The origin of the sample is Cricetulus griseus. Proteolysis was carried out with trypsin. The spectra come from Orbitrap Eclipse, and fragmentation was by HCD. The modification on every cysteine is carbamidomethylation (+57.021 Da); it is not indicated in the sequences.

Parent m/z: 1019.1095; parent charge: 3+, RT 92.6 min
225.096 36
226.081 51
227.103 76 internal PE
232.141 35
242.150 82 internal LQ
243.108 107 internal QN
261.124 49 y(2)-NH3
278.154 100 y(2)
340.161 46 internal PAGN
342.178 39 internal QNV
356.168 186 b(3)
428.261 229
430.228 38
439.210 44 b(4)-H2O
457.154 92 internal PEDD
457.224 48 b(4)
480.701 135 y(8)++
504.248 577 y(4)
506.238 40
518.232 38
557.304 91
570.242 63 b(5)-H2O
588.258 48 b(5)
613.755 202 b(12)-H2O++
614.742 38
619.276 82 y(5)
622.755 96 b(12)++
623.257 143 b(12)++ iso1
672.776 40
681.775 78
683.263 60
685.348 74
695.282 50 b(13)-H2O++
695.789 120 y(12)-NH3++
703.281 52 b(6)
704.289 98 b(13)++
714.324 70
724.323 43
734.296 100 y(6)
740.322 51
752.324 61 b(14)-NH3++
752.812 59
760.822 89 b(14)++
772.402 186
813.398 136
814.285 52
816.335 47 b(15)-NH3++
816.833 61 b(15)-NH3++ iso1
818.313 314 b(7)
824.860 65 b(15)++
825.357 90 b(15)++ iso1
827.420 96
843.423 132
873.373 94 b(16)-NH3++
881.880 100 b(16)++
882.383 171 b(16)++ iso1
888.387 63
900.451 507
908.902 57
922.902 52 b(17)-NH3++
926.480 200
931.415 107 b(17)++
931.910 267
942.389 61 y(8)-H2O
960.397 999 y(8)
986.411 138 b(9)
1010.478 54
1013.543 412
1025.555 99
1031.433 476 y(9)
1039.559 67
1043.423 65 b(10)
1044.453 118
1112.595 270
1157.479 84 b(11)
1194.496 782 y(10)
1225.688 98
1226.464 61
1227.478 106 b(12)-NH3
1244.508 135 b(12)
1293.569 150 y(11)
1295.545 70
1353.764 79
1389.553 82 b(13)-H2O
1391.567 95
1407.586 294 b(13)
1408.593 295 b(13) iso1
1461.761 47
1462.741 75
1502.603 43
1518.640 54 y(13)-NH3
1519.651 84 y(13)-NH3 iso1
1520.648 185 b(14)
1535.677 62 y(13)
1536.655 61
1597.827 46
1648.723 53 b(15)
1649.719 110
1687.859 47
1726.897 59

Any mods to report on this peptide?
No, nothing to report.

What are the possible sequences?
AHFTMDDPAGNSYLQNVYAPEDDPEMK
Confidence: firm
Probable co-eluting peptide: VVIEDEQLVLGASQEPVGR/2 at m/z 1019.54, with 232.14 = y(2) | 428.26 = y(4) | 557.30 = y(5) | 813.40 = b(7) | 900.45 = y(9) | 926.48 = b(8) | 1013.54 = y(10) | 1025.56 = b(9) | 1225.69 = y(12) | 1597.83 = y(15)